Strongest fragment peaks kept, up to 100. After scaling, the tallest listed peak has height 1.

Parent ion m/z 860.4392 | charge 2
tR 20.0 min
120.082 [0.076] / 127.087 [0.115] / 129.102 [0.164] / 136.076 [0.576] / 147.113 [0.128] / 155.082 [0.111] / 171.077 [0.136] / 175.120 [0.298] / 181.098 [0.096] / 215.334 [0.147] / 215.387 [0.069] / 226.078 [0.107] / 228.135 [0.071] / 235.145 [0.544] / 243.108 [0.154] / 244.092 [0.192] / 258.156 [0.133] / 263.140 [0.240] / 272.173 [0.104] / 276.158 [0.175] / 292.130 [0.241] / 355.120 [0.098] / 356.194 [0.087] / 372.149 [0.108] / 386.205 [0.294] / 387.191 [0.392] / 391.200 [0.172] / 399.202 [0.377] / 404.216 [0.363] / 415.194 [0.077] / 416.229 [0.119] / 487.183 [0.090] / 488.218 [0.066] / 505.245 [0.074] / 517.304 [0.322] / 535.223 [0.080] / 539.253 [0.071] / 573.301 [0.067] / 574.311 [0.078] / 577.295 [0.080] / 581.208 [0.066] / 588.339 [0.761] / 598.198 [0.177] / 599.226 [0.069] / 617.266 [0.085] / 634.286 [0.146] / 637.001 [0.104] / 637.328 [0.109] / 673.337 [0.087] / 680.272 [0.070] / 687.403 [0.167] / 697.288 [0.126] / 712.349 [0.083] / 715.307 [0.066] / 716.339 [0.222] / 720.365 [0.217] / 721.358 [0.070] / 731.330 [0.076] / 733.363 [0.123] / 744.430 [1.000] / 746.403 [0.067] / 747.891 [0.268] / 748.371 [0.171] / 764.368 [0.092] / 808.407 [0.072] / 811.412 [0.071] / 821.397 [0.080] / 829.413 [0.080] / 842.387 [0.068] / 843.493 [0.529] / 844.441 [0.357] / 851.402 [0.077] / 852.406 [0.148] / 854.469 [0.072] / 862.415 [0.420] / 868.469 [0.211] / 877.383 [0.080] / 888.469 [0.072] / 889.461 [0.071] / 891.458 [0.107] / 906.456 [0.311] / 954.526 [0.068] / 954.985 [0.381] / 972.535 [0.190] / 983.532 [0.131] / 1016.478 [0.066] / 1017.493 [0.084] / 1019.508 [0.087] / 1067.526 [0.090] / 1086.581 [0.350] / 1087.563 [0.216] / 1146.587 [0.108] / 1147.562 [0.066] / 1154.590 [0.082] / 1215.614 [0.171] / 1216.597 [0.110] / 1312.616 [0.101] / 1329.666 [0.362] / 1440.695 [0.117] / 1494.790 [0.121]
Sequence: VYQNENEVGVAIQEK (0.99)
Modifications: none; Molecular formula: C74H118N20O27; Mass error: +9.5 ppm; Intensity explained: 50%; Cleavages seen: 13 of 14; Organism: Homo sapiens; Neutral mass: 1718.864 Da; Cleavage: one end was not made by the enzyme; Order not shown by the fragments: V1-Y2
Annotated peaks: {"y1": 147.113, "y2": 276.158, "y3": 404.216, "y4": 517.304, "y5": 588.339, "y6": 687.403, "y7": 744.430, "y8": 843.493, "y9": 972.535, "y10": 1086.581, "y11": 1215.614, "y12": 1329.666, "b2": 263.140, "b3": 391.200, "b4": 505.245, "b5": 634.286, "b7": 877.383, "y1-H2O": 129.102, "y3-H2O": 386.205, "y3-NH3": 387.191, "y9-H2O": 954.526, "y12-NH3": 1312.616, "y13-NH3": 1440.695, "y13-H2O++": 720.365, "b4-NH3": 488.218, "b5-NH3": 617.266, "a2": 235.145, "GVA internal": 228.135, "QN internal": 243.108, "NE internal": 244.092, "YQ internal": 292.130, "NENE internal": 487.183, "Y immonium": 136.076}

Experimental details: Sample source (organism): Homo sapiens. Conditions of this sample: material: kidney biopsy, formalin-fixed paraffin-embedded; clinical group: focal segmental glomerulosclerosis (children). The proteins were cleaved with trypsin. For these measurements the instrument was Q Exactive HF and fragmentation was done by HCD.